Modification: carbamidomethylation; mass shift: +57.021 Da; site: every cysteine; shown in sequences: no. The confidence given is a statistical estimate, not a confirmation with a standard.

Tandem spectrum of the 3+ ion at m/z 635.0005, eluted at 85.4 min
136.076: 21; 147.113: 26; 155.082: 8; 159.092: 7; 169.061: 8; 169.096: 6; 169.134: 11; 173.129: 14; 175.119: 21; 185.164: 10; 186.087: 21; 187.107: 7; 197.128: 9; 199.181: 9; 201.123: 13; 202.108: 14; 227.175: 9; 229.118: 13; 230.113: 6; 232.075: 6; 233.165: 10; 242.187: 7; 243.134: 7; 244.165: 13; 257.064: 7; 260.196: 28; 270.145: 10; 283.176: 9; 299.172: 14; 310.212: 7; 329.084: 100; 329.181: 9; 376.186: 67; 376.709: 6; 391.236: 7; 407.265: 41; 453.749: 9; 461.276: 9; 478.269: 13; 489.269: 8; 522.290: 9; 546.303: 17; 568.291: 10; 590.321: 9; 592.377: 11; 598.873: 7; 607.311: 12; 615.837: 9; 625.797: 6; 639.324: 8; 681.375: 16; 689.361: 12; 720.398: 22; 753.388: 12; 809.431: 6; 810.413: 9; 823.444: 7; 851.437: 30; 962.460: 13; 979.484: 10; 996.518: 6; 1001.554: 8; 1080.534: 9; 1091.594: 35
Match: [Delta:H(2)C(2)]-AGKPVICATQMLESMIK [strong]
Mods: an acetaldehyde adduct on the N-terminus
From protein: Pyruvate kinase PKM (Pkm, P52480)
Taxon: Mus musculus
Neutral mass: 1901.980 Da
Residues whose order the peaks leave open: A1-G2, P4-I6
Ions assigned:
147.11  y1
260.20  y2
391.24  y3
478.27  y4
607.31  y5
720.40  y6
851.44  y7
979.48  y8
1080.53  y9
155.08  b2
283.18  b3
592.38  b6
376.71  b7²⁺
823.44  b8
242.19  y2-H2O
962.46  y8-NH3
453.75  b9-H2O²⁺
310.21  int(PVI)

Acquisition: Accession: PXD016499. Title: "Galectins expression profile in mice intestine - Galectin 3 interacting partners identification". The sample was obtained from Mus musculus. Experimental condition: strain: C57BL/6; material: jejunum enterocytes. Digestion: trypsin. Fragmentation method: HCD.